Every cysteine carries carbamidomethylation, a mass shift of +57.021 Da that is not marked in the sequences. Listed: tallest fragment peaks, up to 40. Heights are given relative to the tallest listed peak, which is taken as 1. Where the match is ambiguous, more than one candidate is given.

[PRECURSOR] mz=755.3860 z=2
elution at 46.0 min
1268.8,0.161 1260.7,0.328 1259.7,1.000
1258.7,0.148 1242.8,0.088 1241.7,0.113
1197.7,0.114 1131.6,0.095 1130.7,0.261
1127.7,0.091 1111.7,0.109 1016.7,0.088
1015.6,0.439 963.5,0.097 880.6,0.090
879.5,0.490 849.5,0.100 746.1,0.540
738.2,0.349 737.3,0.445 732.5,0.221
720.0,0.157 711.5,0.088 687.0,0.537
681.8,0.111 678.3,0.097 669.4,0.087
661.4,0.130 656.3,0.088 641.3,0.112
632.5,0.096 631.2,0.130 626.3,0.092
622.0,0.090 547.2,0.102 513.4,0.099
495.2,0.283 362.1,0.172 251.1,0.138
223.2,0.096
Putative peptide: HIEDK[Label:13C(6)15N(2)]FANYAASK[Label:13C(6)15N(2)] (prob. 99%)
Modifications: a heavy SILAC label on K5 and a heavy SILAC label on K13
Theoretical neutral mass: 1508.7594 Da
From protein: Type II NADH:quinone oxidoreductase (SAV0941, Q99VE0)
Protein positions: 140-152
Order not shown by the fragments: Y9-A10, S12-K13
Peak labels:
* 223.2 = a2+
* 251.1 = b2+
* 495.2 = b4+
* 661.4 = y6+
* 687.0 = y12++
* 732.5 = y7+
* 746.1 = precursor-H2O++
* 849.5 = b7+
* 879.5 = y8+
* 880.6 = y8+ isotope
* 963.5 = b8+
* 1015.6 = y9+
* 1016.7 = y9+ isotope
* 1130.7 = y10+
* 1131.6 = y10+ isotope
* 1197.7 = b10+
* 1241.7 = y11-H2O+
* 1242.8 = y11-H2O+ isotope
* 1259.7 = y11+
* 1260.7 = y11+ isotope
* 1268.8 = b11+

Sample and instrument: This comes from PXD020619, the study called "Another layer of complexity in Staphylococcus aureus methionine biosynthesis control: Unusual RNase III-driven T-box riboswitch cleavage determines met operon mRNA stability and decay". The sample was sourced from Staphylococcus aureus subsp. aureus str. Newman. Digest: trypsin. The spectra were recorded with CID fragmentation. Fragments were measured at unit resolution, so match them within 0.5 m/z.